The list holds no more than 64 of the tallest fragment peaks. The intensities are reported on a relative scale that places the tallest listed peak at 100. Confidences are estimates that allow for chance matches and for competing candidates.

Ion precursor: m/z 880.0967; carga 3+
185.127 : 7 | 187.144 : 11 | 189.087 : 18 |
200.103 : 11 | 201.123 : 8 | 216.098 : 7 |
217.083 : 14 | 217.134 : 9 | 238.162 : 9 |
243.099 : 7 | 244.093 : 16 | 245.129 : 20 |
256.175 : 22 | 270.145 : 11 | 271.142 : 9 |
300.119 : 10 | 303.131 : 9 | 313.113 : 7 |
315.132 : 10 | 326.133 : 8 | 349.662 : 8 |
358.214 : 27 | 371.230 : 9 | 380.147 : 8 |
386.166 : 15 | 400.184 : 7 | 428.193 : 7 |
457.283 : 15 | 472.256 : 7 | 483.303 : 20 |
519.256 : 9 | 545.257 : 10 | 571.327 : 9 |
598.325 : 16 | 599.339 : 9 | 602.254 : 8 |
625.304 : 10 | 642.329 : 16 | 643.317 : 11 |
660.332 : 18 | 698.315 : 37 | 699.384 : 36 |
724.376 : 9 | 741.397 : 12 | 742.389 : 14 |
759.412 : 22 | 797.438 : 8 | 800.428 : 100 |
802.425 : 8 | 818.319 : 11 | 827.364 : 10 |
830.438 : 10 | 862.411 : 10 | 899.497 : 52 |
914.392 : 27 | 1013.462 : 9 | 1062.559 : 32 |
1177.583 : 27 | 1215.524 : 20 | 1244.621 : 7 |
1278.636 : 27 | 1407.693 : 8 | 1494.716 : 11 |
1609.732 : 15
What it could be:
  TSNPFLVAAQDSETDYVTTDNLTK[+8.0142] (99%)
Mods: a heavy SILAC label on K24; Elemental formula: C107[13C]6H176N26[15N]2O44; Cleavages seen: 18 of 23; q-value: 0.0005; From protein: Reticulon-4 (RTN4, Q9NQC3); Taxon: Homo sapiens; Observed mass: 2637.268 Da
Assignments: 800.428 is y7, 899.497 is y8, 699.384 is y6, 1062.559 is y9, 1278.636 is y11, 1177.583 is y10, 358.214 is PFL internal, 256.175 is y2, 759.412 is b7, 245.129 is PF internal, 483.303 is y4, 189.087 is b2, 660.332 is b6, 598.325 is y5, 244.093 is QD internal, 642.329 is b6-H2O, 1609.732 is y14, 457.283 is PFLV internal, 386.166 is AAQD internal, 742.389 is b7-NH3, 217.083 is SE internal, 741.397 is b7-H2O, 1494.716 is y13, 643.317 is b6-NH3, 200.103 is AQ internal, 830.438 is b8, 315.132 is AQD internal, 217.134 is PF-CO internal, 238.162 is y2-H2O, 271.142 is AAQ internal, 303.131 is b3, 380.147 is TDY internal, 201.123 is VT internal, 1407.693 is y12, 400.184 is b4, 472.256 is NPFL internal, 216.098 is QD-CO internal

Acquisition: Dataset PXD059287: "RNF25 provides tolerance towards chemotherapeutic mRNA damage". The origin of the sample is Homo sapiens. The sample: strain: HAP1; material: cells; dose: 5 µM; time: 4 hours; extract: diGly (ubiquitin remnant) peptide enrichment. Enzyme: trypsin. Acquisition details: instrument Q Exactive Plus, fragmentation HCD.